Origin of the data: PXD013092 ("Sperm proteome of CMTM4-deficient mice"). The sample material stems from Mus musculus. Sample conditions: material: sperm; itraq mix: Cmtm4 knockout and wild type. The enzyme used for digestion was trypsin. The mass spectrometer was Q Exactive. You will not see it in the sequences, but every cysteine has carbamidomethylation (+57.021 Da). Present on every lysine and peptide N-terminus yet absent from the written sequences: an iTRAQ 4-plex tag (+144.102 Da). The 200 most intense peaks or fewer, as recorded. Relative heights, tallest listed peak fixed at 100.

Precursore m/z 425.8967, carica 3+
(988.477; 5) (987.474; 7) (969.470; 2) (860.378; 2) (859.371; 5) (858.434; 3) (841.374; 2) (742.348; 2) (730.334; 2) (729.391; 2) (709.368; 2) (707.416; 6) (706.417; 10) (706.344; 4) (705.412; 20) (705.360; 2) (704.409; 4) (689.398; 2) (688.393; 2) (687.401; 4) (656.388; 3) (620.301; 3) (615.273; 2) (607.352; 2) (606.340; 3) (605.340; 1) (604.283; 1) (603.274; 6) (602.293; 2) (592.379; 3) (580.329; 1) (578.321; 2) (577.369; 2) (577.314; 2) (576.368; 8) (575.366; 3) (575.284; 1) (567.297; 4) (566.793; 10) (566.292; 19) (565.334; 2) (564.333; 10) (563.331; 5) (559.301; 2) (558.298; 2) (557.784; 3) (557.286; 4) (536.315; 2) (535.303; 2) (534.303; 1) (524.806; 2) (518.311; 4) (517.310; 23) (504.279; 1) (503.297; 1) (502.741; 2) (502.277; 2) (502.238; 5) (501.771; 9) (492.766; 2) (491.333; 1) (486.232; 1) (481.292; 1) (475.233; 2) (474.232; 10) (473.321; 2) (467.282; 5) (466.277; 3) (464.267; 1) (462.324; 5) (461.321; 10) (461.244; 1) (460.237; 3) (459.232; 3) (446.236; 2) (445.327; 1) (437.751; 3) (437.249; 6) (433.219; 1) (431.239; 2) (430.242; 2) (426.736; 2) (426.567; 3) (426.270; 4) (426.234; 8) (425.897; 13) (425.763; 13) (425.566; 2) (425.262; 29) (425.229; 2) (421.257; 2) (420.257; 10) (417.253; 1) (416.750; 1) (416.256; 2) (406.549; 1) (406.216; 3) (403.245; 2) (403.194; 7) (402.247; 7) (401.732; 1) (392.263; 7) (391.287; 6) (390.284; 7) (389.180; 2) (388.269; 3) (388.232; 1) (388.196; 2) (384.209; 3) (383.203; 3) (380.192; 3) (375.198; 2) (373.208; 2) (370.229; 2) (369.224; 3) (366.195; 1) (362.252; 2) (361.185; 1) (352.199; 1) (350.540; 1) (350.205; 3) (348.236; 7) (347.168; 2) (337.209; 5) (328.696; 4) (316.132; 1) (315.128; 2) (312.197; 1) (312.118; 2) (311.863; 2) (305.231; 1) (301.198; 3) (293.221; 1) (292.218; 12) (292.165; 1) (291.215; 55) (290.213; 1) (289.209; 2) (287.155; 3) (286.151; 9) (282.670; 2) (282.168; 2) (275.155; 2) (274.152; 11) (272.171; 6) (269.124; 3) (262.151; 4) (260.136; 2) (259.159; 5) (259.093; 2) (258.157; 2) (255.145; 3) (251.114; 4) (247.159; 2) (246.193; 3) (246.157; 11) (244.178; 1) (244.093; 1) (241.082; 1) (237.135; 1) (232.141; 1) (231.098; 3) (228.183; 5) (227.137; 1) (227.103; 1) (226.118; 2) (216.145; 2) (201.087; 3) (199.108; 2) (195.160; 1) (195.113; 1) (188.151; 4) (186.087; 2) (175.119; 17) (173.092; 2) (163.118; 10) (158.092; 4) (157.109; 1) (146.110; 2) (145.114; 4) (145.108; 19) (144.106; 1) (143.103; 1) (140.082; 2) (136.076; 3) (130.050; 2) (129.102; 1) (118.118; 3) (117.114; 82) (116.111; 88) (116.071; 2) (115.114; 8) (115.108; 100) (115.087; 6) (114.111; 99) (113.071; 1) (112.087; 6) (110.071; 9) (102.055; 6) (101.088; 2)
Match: EEAERPEK
Posterior probability: 99%
Chemical formula: C48[13C]6H90N14[15N]2O19
Calculated monoisotopic mass: 1274.6710 Da
Error: -2.1 ppm
Backbone bonds with an ion: 7 of 7
Source protein: Glucosidase 2 subunit beta (Prkcsh, O08795)
Protein's organism: Mus musculus
Measured neutral mass: 1274.668 Da
Residues the ladder does not order: none
Annotation: 102.055: E immonium, 112.087: R-NH3 immonium, 114.111: reporter ion, 115.108: reporter ion, 115.114: reporter ion, 116.111: reporter ion, 117.114: reporter ion, 118.118: reporter ion iso1, 145.108: whole tag, 146.110: whole tag iso1, 246.157: a1, 247.159: a1 iso1, 259.159: y3++, 274.152: b1, 275.155: b1 iso1, 291.215: y1, 292.218: y1 iso1, 293.221: y1 iso2, 328.696: y4-NH3++, 337.209: y4++, 375.198: a2, 380.192: b5++, 383.203: internal ERP, 401.732: y5++, 402.247: y2-H2O, 403.194: b2, 420.257: y2, 421.257: y2 iso1, 425.897: precursor+++, 426.234: precursor+++ iso1, 426.567: precursor+++ iso2, 437.249: y6++, 437.751: y6++ iso1, 446.236: a3, 474.232: b3, 475.233: b3 iso1, 486.232: internal EAER, 492.766: y7-H2O++, 501.771: y7++, 502.277: y7++ iso1, 517.310: y3, 518.311: y3 iso1, 603.274: b4, 604.283: b4 iso1, 656.388: y4-NH3, 742.348: b5-NH3